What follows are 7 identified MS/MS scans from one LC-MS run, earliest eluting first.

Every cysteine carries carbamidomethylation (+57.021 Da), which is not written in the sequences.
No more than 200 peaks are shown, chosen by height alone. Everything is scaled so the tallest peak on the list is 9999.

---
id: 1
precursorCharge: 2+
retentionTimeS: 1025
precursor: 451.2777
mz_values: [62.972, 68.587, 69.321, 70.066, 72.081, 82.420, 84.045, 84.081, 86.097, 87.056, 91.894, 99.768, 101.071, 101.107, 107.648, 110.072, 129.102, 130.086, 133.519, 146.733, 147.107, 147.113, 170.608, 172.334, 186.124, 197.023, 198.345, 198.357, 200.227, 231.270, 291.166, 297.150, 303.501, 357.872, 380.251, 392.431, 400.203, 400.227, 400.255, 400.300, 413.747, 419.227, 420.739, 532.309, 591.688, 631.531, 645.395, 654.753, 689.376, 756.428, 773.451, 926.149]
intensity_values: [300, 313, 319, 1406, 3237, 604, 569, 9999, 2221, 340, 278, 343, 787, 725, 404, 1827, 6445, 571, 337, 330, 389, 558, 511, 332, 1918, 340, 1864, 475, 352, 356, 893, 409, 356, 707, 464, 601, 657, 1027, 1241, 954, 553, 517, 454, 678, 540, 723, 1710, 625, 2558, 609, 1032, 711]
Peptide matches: {"KQLLQSGK": "very strong, 99%"}
Explained intensity: 52% | Neutral mass: 900.541 Da | Order not shown by the fragments: S6-G7
Labelled peaks:
84.045 → immonium Q-NH3
84.081 → immonium K-NH3
86.097 → immonium L/I
101.071 → immonium Q
101.107 → a1
129.102 → y1-H2O
130.086 → y1-NH3
147.113 → y1
186.124 → y2-H2O
291.166 → y3
419.227 → y4
532.309 → y5
645.395 → y6
756.428 → y7-NH3
773.451 → y7

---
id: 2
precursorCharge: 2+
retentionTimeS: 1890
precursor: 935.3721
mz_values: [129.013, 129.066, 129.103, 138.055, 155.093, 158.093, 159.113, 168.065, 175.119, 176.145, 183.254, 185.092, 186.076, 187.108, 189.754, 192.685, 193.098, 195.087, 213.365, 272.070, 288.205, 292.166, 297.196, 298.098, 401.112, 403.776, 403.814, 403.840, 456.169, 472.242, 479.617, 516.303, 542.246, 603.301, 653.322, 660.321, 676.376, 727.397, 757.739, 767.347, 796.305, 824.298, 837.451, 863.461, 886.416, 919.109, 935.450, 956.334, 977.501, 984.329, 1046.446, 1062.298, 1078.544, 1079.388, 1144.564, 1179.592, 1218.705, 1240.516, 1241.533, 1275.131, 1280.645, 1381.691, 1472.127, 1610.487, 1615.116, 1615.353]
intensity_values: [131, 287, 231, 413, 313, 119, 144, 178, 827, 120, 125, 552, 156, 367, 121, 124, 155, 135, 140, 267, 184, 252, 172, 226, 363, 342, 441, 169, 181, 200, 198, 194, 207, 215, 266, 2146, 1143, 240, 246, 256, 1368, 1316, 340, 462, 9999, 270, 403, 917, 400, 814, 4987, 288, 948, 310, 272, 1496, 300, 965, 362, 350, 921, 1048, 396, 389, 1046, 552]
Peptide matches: {"[-17.0265]-QCEQTGHCPEGGANWR": "very strong, 99%"}
Explained intensity: 58% | Protein: Putative DNA double-strand break repair rad50 ATPase (A0A3Q0KLU0) | Species: Schistosoma mansoni | Neutral mass: 1868.730 Da | Order not shown by the fragments: Q1-C2, Q4-T5, G6-H7, P9-E10, G12-W15
Labelled peaks:
129.066 → internal GA
158.093 → y1-NH3
175.119 → y1
195.087 → internal GH
272.070 → b2
298.098 → internal HC
401.112 → b3
456.169 → internal TGHC
603.301 → y5
660.321 → y6
796.305 → a7
824.298 → b7
886.416 → y8
956.334 → a8
984.329 → b8
1046.446 → y9
1240.516 → y11
Likely also present: SVTTTTTTTNSSSGGVTLR/2 at m/z 935.97, with b2 187.108, y2 288.205, y9 863.461, y10 977.501, y11 1078.544, y12 1179.592, y13 1280.645, y14 1381.691

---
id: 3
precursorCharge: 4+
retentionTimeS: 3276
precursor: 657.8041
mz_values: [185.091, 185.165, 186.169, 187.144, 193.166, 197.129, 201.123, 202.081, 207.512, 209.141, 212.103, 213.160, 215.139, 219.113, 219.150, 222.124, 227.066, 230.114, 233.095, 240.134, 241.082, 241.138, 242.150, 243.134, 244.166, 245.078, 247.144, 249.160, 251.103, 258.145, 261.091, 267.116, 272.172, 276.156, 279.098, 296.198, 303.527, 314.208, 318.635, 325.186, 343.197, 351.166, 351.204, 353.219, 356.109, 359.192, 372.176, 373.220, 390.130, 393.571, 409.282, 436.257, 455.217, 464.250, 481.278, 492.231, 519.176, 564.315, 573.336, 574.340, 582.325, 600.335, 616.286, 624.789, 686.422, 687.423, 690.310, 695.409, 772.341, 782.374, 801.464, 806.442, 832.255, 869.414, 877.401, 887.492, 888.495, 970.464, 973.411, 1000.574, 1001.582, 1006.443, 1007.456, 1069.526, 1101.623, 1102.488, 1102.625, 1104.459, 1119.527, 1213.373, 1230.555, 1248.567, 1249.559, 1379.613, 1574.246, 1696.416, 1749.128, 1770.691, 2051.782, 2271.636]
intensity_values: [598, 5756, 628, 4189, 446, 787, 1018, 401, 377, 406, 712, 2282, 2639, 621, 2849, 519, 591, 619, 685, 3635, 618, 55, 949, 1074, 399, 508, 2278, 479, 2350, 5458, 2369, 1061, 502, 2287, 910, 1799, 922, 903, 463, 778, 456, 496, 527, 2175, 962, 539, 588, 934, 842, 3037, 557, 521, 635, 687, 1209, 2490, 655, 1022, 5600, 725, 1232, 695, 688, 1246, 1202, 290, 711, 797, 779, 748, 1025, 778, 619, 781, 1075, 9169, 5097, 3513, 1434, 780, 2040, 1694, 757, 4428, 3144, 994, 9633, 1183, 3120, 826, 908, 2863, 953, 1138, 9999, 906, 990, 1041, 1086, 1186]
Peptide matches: {"EKLQTLEEDYMELENRDSEEK": "strong, 90%"}
Explained intensity: 22% | Neutral mass: 2627.187 Da | Order not shown by the fragments: E1-K2, L3-T5, L6-Y10, N15-D17, S18-E19, E20-K21
Labelled peaks:
240.134 → b2-H2O
241.138 → b2-H2O isotope
258.145 → b2
276.156 → y2
325.186 → internal LQT-H2O
343.197 → internal LQT
353.219 → b3-H2O
372.176 → internal LEE
481.278 → b4-H2O
492.231 → y4
582.325 → b5-H2O
600.335 → b5
624.789 → y10++
690.310 → y11++
695.409 → b6-H2O
877.401 → y7
1006.443 → y8
1007.456 → y8 isotope
1119.527 → y9
1230.555 → y10-H2O
1248.567 → y10
1379.613 → y11

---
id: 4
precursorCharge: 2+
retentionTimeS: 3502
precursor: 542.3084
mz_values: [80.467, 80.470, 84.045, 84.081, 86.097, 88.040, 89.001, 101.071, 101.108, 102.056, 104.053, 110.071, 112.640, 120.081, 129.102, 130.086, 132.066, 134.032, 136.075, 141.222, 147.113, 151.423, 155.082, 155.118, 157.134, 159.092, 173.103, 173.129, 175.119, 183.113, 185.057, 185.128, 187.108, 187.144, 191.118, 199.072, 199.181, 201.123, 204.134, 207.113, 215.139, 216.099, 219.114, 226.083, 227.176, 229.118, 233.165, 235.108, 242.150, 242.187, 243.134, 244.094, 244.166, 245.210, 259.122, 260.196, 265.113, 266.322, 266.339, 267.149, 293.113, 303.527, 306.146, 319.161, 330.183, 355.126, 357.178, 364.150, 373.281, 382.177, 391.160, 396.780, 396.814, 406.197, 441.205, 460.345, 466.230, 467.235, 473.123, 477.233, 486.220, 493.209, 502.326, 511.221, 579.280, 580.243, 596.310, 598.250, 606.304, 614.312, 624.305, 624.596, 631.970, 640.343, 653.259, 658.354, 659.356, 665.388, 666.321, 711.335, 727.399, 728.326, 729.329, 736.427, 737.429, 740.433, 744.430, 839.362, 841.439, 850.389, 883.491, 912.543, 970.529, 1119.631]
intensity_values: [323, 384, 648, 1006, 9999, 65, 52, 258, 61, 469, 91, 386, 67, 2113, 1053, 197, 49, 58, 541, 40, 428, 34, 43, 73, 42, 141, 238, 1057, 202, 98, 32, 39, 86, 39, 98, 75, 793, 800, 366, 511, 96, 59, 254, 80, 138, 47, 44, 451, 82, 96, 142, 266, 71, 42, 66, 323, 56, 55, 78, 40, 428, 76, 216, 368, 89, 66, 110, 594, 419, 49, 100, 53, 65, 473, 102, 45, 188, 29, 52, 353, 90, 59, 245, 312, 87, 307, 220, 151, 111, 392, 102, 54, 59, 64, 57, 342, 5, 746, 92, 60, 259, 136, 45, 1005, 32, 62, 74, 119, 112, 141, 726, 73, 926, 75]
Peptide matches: {"ISFAYELIK": "very strong, 99%"}
Explained intensity: 76% | Protein: Putative programmed cell death 6-interacting protein (A0A3Q0KIV9) | Species: Schistosoma mansoni | Neutral mass: 1082.602 Da | Order not shown by the fragments: none
Labelled peaks:
84.045 → immonium E-H2O
84.081 → immonium K-NH3
86.097 → immonium L/I
101.108 → immonium K
102.056 → immonium E
120.081 → immonium F
129.102 → y1-H2O
130.086 → y1-NH3
136.075 → immonium Y
147.113 → y1
173.129 → a2
183.113 → b2-H2O
191.118 → internal FA-CO
199.181 → internal LI-CO
201.123 → b2
207.113 → internal SF-CO
215.139 → internal EL-CO
219.114 → internal FA
227.176 → internal LI
235.108 → internal SF
242.187 → y2-H2O
243.134 → internal EL
260.196 → y2
293.113 → internal YE
306.146 → internal SFA
330.183 → b3-H2O
364.150 → internal AYE
373.281 → y3
382.177 → internal FAY
406.197 → internal YEL
477.233 → internal AYEL
502.326 → y4
511.221 → internal FAYE
665.388 → y5
711.335 → b6
736.427 → y6
737.429 → y6 isotope
883.491 → y7
970.529 → y8

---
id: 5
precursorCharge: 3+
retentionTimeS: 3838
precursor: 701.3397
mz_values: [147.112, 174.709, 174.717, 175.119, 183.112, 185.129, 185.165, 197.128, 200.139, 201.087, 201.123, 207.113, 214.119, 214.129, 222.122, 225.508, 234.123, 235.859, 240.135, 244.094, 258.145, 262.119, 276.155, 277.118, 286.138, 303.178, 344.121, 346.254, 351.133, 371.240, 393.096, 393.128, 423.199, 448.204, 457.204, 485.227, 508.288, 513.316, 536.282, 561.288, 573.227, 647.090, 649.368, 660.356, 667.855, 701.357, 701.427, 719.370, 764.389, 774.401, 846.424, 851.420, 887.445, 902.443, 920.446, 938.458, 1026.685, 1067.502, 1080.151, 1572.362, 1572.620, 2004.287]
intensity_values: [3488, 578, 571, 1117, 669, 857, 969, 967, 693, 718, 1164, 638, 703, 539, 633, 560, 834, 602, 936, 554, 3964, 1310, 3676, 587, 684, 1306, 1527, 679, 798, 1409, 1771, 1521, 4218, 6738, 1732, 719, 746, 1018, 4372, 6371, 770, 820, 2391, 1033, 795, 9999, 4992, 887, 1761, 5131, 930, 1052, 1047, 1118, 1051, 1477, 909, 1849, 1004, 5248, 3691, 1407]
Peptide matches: {"DGLHILDSSENFNVLGDEK": "very strong, 99%"}
Explained intensity: 48% | Protein: Putative brefeldin A-inhibited guanine nucleotide-exchange protein (A0A3Q0KMF2) | Species: Schistosoma mansoni | Neutral mass: 2100.997 Da | Order not shown by the fragments: D1-L3, N11-F12, G16-D17
Labelled peaks:
147.112 → y1
214.119 → internal NV
234.123 → internal NF-CO
244.094 → internal EN
258.145 → a3
262.119 → internal NF
276.155 → y2
286.138 → b3
423.199 → b4
448.204 → y4
508.288 → a5
536.282 → b5
561.288 → y5
649.368 → b6
660.356 → y6
764.389 → b7
774.401 → y7
851.420 → b8
920.446 → b9-H2O
938.458 → b9
1067.502 → b10

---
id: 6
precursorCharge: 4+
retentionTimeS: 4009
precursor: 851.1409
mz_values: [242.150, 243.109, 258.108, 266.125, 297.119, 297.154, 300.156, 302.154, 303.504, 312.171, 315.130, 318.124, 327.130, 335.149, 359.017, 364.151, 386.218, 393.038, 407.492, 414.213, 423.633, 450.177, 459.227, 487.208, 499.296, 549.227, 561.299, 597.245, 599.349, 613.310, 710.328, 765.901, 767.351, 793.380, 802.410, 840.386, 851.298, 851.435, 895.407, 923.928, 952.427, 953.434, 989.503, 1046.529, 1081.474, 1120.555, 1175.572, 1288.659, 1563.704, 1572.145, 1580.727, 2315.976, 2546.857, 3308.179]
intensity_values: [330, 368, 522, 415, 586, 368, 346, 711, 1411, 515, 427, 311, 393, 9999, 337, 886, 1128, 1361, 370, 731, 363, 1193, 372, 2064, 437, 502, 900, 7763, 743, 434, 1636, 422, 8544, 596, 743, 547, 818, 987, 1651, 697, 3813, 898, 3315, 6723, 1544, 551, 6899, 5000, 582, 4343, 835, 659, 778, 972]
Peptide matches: {"AEYANKYYTSEFIHQLYAQEGQGIFDCR": "strong, 90%"}
Explained intensity: 48% | Neutral mass: 3400.534 Da | Order not shown by the fragments: A1-Y3, A4-N5, K6-Y7, Y8-I13, H14-Q19, C27-R28
Labelled peaks:
242.150 → internal QL
243.109 → internal GQG
258.108 → internal QE
266.125 → internal HQ
297.119 → internal QEG-H2O
315.130 → internal QEG
318.124 → y2-NH3
335.149 → y2
364.151 → b3
450.177 → y3
549.227 → b5
597.245 → y4
710.328 → y5
767.351 → y6
840.386 → b7
895.407 → y7
952.427 → y8
953.434 → y8 isotope
1081.474 → y9
1563.704 → b13-NH3
1580.727 → b13

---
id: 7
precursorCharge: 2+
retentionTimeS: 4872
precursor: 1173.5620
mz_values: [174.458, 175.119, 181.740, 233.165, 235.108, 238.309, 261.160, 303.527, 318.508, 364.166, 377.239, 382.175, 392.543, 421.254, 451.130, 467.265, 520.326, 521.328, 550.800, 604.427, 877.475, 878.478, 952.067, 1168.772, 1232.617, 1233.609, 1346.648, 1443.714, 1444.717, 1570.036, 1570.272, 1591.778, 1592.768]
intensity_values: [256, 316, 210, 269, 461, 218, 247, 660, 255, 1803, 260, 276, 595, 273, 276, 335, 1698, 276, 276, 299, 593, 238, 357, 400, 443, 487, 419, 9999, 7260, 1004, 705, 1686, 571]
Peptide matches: {"FSFICTFPGGPEEEIDVFVR": "strong, 90%"}
Explained intensity: 74% | Neutral mass: 2345.109 Da | Order not shown by the fragments: F1-S2, I4-F7, P11-E13, E14-D16, F18-V19
Labelled peaks:
175.119 → y1
233.165 → internal FI-CO
235.108 → b2
261.160 → internal FI
364.166 → b3-H2O
382.175 → b3
421.254 → y3
520.326 → y4
521.328 → y4 isotope
877.475 → y7
878.478 → y7 isotope
1232.617 → y10
1346.648 → y12
1443.714 → y13
1444.717 → y13 isotope

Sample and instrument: Taxonomy: Schistosoma mansoni. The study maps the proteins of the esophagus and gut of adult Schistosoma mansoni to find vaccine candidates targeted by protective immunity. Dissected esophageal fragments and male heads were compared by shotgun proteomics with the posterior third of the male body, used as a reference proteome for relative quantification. Conditions of this sample: material: esophageal fragment; time: adult, 45 days after mouse infection. The peptides come from proteins digested with trypsin.